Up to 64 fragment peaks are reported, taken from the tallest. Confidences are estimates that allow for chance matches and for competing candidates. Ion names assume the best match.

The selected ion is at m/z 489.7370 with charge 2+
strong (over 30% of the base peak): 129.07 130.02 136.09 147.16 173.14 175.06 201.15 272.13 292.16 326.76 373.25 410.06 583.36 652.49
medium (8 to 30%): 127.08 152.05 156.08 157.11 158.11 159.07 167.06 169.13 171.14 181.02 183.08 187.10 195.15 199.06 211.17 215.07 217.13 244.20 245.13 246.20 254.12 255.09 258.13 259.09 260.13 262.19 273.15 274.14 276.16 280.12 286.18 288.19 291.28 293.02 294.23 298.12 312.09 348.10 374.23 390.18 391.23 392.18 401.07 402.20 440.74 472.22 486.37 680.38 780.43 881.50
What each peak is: 175.06 y1 +R, 201.15 b2 +VT, 298.12 b3 +P, 286.18 y2-H2O, 373.25 y3-H3PO4, 486.37 y4-H3PO4, 583.36 y5-H3PO4, 292.16 y5-H3PO4++, 680.38 y6-H3PO4, 183.08 b2-H2O, 280.12 b3-H2O, 173.14 a2
Peptide candidates:
- VTPPIS(ph)ER, 99%
Elemental formula: C39H68N11O16P
Theoretical neutral mass: 977.4583 Da
Precursor mass error: +1.2 ppm
Organism: Mus musculus
Precursor neutral mass: 977.459 Da

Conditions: Sample origin: Mus musculus. Instrument: Orbitrap Fusion Lumos. Fragment tolerance: 0.5 m/z.